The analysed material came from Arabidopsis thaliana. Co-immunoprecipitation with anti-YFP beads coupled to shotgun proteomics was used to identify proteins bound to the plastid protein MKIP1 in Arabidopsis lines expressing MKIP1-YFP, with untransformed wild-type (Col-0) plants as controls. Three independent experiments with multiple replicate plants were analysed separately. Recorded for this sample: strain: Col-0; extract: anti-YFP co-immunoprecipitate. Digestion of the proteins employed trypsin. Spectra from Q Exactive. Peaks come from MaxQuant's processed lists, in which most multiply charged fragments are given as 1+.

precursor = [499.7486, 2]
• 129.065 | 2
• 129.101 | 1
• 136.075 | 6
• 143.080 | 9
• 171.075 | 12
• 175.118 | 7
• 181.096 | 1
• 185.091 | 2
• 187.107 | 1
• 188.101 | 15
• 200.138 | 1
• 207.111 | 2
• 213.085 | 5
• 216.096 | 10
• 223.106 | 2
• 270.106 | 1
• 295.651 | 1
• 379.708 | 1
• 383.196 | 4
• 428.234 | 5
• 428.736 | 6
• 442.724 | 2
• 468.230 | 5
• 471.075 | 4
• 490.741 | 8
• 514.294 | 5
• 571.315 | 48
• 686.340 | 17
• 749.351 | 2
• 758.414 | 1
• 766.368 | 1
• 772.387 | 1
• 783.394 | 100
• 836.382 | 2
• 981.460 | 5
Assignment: NTPDGPLER [99%]
PTMs: none
Formula: C41H67N13O16
Mass error: -0.2 ppm
Share of listed intensity explained: 76%
Termini: one end was not made by the enzyme
Residues the ladder does not order: P6-E8
Fragment ions:
• 129.065 | 2 <unassigned>
• 129.101 | 1 <unassigned>
• 136.075 | 6 <unassigned>
• 143.080 | 9 <unassigned>
• 171.075 | 12 <unassigned>
• 175.118 | 7 <y1>
• 181.096 | 1 <unassigned>
• 185.091 | 2 <internal PD-CO>
• 187.107 | 1 <unassigned>
• 188.101 | 15 <a2>
• 200.138 | 1 <unassigned>
• 207.111 | 2 <unassigned>
• 213.085 | 5 <internal PD>
• 216.096 | 10 <b2>
• 223.106 | 2 <unassigned>
• 270.106 | 1 <internal PDG>
• 295.651 | 1 <unassigned>
• 379.708 | 1 <unassigned>
• 383.196 | 4 <y7-H2O(2+)>
• 428.234 | 5 <unassigned>
• 428.736 | 6 <unassigned>
• 442.724 | 2 <y8(2+)>
• 468.230 | 5 <unassigned>
• 471.075 | 4 <unassigned>
• 490.741 | 8 <prec-H2O(2+)>
• 514.294 | 5 <y4>
• 571.315 | 48 <y5>
• 686.340 | 17 <y6>
• 749.351 | 2 <unassigned>
• 758.414 | 1 <unassigned>
• 766.368 | 1 <y7-NH3>
• 772.387 | 1 <unassigned>
• 783.394 | 100 <y7>
• 836.382 | 2 <unassigned>
• 981.460 | 5 <unassigned>